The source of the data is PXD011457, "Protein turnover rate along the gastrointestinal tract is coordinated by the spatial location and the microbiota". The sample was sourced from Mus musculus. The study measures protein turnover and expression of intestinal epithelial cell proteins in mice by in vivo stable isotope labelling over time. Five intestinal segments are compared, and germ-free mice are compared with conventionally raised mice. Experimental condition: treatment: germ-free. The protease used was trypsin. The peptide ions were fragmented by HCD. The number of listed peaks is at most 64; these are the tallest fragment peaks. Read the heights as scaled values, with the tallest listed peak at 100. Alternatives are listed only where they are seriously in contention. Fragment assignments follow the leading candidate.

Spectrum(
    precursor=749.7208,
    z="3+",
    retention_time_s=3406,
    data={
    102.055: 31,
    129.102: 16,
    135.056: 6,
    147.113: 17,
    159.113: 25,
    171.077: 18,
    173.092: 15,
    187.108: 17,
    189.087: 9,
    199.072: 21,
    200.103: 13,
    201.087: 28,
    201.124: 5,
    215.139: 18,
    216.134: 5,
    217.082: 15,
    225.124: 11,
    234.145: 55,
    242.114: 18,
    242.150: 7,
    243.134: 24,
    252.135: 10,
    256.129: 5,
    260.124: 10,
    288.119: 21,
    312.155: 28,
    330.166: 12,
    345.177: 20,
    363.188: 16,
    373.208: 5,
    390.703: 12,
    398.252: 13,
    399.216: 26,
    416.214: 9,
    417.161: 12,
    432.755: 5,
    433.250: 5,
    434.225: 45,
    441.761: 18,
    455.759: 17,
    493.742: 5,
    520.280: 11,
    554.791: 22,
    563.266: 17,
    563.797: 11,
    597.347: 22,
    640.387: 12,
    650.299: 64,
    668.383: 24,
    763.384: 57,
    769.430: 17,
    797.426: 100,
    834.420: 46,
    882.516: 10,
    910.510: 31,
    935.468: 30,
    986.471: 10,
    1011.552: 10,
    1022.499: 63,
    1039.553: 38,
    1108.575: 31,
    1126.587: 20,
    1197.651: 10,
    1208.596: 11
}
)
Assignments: b7 (797.426); y6 (650.299); y10 (1022.499); y7 (763.384); y2 (234.145); y8 (834.420); y4 (434.225); b9 (1039.553); b10-H2O (1108.575); E immonium (102.055); b8 (910.510); y9 (935.468); internal AE (201.087); internal LES-H2O (312.155); b7^2 (399.216); internal SV-CO (159.113); internal EL (243.134); b6 (668.383); b5 (597.347); b10-H2O^2 (554.791); internal ES-H2O (199.072); internal SEA (288.119); b10 (1126.587); y3-H2O (345.177); internal STA-H2O (242.114); internal ST-H2O (171.077); internal EL-CO (215.139); y5 (563.266); y1 (147.113); internal SV (187.108); b8^2 (455.759); a7 (769.430); y1-H2O (129.102); y3 (363.188); y3-H2O^2 (173.092); internal ES (217.082); b3 (398.252); internal AQ (200.103); b7-NH3^2 (390.703); internal LES (330.166); a6 (640.387); internal SEAE (417.161); b9^2 (520.280); b10^2 (563.797); b2-NH3 (225.124); y12 (1208.596); a9 (1011.552); a8 (882.516); internal STA (260.124); y4-H2O (416.214); internal ST (189.087); b2 (242.150); internal LS (201.124); y2-H2O (216.134); internal STAL (373.208)
Candidate: LQRAQAELESVSTALSEAESK
Match confidence: 99%
PTMs: none | Chemical formula: C93H159N27O37 | Error: +0.7 ppm | Bonds covered: 18 of 20 | Protein: Myosin-14 (Myh14, Q6URW6) | Protein positions: 1303-1323